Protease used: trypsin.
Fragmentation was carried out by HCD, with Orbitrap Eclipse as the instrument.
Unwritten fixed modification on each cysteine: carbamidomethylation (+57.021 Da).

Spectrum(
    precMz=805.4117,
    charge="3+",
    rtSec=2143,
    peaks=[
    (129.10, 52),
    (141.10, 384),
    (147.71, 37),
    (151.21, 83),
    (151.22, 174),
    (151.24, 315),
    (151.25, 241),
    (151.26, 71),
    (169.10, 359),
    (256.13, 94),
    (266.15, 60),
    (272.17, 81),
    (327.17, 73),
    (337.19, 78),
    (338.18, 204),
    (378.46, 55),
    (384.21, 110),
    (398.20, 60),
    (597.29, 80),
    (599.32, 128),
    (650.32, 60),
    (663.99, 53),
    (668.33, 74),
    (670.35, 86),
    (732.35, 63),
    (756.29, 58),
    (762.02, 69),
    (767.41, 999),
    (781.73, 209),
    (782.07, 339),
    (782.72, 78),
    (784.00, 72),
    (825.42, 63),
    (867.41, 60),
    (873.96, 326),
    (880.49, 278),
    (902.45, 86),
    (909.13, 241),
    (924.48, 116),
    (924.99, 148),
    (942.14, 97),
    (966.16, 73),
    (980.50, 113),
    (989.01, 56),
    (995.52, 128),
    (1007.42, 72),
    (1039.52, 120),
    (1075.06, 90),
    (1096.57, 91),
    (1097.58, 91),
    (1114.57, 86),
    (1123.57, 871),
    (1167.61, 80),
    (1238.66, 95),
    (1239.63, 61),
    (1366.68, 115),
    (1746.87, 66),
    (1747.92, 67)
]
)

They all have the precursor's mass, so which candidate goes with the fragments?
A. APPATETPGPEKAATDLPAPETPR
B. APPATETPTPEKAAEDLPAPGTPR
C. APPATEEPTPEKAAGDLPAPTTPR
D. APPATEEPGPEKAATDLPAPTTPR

Answer: A (APPATETPGPEKAATDLPAPETPR). The number of matched b and y ions is 20 for A, 13 for B, 9 for C and 9 for D.

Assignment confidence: very high
Labelled peaks: 272.17 -> y2, 599.32 -> y5, 670.35 -> y6, 767.41 -> y7, 384.21 -> y7 2+, 880.49 -> y8, 995.52 -> y9, 1096.57 -> y10, 1167.61 -> y11, 825.42 -> y16 2+, 873.96 -> y17 2+, 924.48 -> y18 2+, 989.01 -> y19 2+, 1039.52 -> y20 2+, 1075.06 -> y21 2+, 1123.57 -> y22 2+, 781.73 -> y23 3+, 169.10 -> b2, 266.15 -> b3, 337.19 -> b4, 668.33 -> b7, 327.17 -> y6-NH3 2+, 980.50 -> y19-NH3 2+, 1114.57 -> y22-H2O 2+, 650.32 -> b7-H2O, 141.10 -> a2, 256.13 -> internal TPG, 597.29 -> internal PPATET, 782.07 -> y23 3+ 13C, 924.99 -> y18 2+ 13C